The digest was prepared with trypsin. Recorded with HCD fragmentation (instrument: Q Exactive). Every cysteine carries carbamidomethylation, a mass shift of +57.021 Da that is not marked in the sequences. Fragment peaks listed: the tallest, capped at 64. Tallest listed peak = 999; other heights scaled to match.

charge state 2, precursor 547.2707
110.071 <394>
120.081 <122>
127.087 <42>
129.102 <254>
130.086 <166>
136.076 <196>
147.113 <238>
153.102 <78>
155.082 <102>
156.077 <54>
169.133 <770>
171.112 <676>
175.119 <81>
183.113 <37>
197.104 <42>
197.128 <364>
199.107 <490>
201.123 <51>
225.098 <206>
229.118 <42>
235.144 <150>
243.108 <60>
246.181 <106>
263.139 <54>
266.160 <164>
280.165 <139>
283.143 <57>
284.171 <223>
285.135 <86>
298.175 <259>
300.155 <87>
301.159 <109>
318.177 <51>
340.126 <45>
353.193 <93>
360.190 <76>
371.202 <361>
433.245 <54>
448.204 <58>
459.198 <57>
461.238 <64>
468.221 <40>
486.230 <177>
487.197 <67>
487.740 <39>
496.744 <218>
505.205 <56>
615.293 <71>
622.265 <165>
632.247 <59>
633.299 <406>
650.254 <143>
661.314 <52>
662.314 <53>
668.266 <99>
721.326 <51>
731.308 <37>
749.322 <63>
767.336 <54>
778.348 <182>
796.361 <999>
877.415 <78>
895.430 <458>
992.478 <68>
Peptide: TPVYFDSHK
P(correct): 0.99
Modifications: none
Molecular formula: C51H72N12O15
Observed mass: 1092.527 Da
Termini: one end was not made by the enzyme
Residues the ladder does not order: none
Ions assigned:
110.071 <394> = H immonium
120.081 <122> = F immonium
127.087 <42> = ?
129.102 <254> = y1-18
130.086 <166> = y1-17
136.076 <196> = Y immonium
147.113 <238> = y1
153.102 <78> = ?
155.082 <102> = ?
156.077 <54> = ?
169.133 <770> = internal PV-28
171.112 <676> = a2
175.119 <81> = ?
183.113 <37> = ?
197.104 <42> = internal SH-28
197.128 <364> = internal PV
199.107 <490> = b2
201.123 <51> = ?
225.098 <206> = internal SH
229.118 <42> = ?
235.144 <150> = internal VY-28
243.108 <60> = ?
246.181 <106> = ?
263.139 <54> = internal VY
266.160 <164> = y2-18
280.165 <139> = b3-18
283.143 <57> = ?
284.171 <223> = y2
285.135 <86> = ?
298.175 <259> = b3
300.155 <87> = ?
301.159 <109> = ?
318.177 <51> = ?
340.126 <45> = internal DSH
353.193 <93> = y3-18
360.190 <76> = internal PVY
371.202 <361> = y3
433.245 <54> = a4
448.204 <58> = ?
459.198 <57> = ?
461.238 <64> = b4
468.221 <40> = y4-18
486.230 <177> = y4
487.197 <67> = ?
487.740 <39> = y8-18^2
496.744 <218> = y8^2
505.205 <56> = ?
615.293 <71> = y5-18
622.265 <165> = ?
632.247 <59> = ?
633.299 <406> = y5
650.254 <143> = ?
661.314 <52> = ?
662.314 <53> = ?
668.266 <99> = ?
721.326 <51> = ?
731.308 <37> = ?
749.322 <63> = ?
767.336 <54> = ?
778.348 <182> = y6-18
796.361 <999> = y6
877.415 <78> = y7-18
895.430 <458> = y7
992.478 <68> = y8